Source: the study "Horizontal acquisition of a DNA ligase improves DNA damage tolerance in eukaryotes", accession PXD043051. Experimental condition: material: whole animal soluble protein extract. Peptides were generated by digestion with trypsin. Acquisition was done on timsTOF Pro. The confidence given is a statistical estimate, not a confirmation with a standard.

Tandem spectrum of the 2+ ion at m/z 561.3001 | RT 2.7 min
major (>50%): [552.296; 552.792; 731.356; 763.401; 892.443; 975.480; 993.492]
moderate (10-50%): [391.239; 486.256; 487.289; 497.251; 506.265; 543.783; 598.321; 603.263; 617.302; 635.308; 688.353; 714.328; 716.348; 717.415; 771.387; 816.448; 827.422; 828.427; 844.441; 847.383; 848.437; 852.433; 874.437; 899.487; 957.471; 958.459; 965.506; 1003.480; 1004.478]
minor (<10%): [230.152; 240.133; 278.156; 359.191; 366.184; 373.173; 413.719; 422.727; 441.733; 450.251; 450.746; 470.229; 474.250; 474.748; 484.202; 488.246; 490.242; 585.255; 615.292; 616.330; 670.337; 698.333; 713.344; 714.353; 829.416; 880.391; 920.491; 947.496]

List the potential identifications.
{"KTEKEDLMK": "99%"}

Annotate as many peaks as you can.
278.156,y2 +MK
391.239,y3 +L
506.265,y4 +D
635.308,y5 +E
763.401,y6 +K
892.443,y7 +E
993.492,y8 +T
497.251,y8^2+
230.152,b2 +KT
359.191,b3 +E
487.289,b4 +K
616.330,b5 +E
731.356,b6 +D
366.184,b6^2+
844.441,b7 +L
422.727,b7^2+
975.480,b8 +M
488.246,b8^2+
617.302,y5-18
874.437,y7-18
598.321,b5-18
713.344,b6-18
714.328,b6-17
827.422,b7-17
413.719,b7-18^2+
957.471,b8-18
958.459,b8-17
816.448,a7
552.296,precursor-18^2+
552.792,precursor-17^2+
373.173,int. KED
486.256,int. KEDL

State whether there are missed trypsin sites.
The missed-cleavage count is 2, with no cut after K1 and K4.

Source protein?
Protein kinase domain-containing protein (EDS130_LOCUS2256, A0A813P8E1, Adineta ricciae), residues 732 to 740; number of other genes with the same peptide: 15.

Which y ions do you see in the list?
y2, y3, y4, y5, y6, y7 and y8.